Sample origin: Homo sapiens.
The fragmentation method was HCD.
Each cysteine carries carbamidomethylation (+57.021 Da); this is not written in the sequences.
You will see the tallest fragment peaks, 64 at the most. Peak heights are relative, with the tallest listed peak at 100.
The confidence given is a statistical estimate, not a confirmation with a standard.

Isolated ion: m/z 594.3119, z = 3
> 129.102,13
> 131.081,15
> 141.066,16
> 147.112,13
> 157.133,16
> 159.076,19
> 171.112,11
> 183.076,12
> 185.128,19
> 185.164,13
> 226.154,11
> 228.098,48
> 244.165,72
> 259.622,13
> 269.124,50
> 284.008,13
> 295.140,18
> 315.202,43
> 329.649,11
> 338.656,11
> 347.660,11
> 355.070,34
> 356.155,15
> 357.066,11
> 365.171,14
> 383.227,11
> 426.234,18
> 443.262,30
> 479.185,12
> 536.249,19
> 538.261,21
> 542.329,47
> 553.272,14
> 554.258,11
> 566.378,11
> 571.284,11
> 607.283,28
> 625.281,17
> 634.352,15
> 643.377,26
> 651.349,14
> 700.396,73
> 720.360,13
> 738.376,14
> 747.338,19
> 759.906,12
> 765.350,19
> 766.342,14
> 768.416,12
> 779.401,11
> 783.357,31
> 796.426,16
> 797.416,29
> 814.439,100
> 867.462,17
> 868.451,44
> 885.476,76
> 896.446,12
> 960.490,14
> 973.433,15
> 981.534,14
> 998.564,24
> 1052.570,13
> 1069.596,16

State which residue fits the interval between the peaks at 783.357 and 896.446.
The two peaks differ by 113.089; this matches leucine or isoleucine (L/I), residue mass 113.084.

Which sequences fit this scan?
ASSPGNPTALANGTVQAPK, probability 0.99

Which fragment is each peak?
y8 814.44
y9 885.48
y7 700.40
y2 244.17
int. PGN 269.12
b3-H2O 228.10
y5 542.33
y9-NH3 868.45
y3 315.20
b9 783.36
y4 443.26
y8-NH3 797.42
y6 643.38
y10 998.56
int. PGNPTA 538.26
b2 159.08
int. AL 185.13
b9-H2O 765.35
y4-NH3 426.23
y9-H2O 867.46
b2-H2O 141.07
y8-H2O 796.43
int. AL-CO 157.13
y11 1069.60
int. SPGN 356.16
a2 131.08
y13^2 634.35
y10-NH3 981.53
b9-NH3 766.34
y11-NH3 1052.57
y1-H2O 129.10
y1 147.11
b10 896.45
y16^2 768.42
y2-H2O 226.15
int. PTAL 383.23

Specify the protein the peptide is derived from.
Lysophospholipid acyltransferase LPCAT4 (LPCAT4, Q643R3), residues 502 to 520.

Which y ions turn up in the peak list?
y1, y2, y3, y4, y5, y6, y7, y8, y9, y10, y11, y13 and y16.